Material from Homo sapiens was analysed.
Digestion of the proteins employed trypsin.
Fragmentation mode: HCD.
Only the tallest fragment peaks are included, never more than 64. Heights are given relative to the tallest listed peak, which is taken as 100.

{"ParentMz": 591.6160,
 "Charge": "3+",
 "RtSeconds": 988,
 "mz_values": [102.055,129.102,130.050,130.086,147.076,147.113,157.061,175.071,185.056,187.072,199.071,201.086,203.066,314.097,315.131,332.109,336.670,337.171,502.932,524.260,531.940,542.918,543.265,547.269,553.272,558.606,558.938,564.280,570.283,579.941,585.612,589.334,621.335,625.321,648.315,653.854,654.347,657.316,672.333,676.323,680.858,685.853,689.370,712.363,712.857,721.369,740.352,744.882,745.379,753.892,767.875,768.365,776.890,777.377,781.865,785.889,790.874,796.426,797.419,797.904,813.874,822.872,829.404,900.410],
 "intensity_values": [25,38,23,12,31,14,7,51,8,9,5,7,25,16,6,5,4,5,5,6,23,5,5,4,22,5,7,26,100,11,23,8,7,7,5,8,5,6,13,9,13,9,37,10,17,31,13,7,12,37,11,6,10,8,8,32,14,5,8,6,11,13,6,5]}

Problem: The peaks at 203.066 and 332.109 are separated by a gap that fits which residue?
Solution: The gap equals 129.043 and corresponds to glutamate (E), which has a residue mass of 129.043.

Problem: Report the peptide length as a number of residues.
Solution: 14 amino acid residues.

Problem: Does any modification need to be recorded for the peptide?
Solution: The answer is yes: oxidation on M13.

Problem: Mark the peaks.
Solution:
mz,ion
102.055,Imm-E
129.102,y1-18
130.086,y1-17
147.113,y1
175.071,a2
185.056,b2-18
203.066,b2
314.097,b3-18
332.109,b3
524.260,y12^3
543.265,b9^2
553.272,y13^3
570.283,prec-64^3
585.612,prec-18^3
589.334,y9-64^2
621.335,y9^2
653.854,y10-64^2
676.323,b11^2
685.853,y10^2
689.370,y11-64^2
712.363,y11-18^2
712.857,y11-17^2
721.369,y11^2
740.352,b12^2
753.892,y12-64^2
776.890,y12-18^2
777.377,y12-17^2
785.889,y12^2
813.874,b13^2
829.404,y13^2

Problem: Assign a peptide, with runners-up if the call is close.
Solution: DSEAELQRRHEQM[Oxidation]K
Confidence in the match: 0.99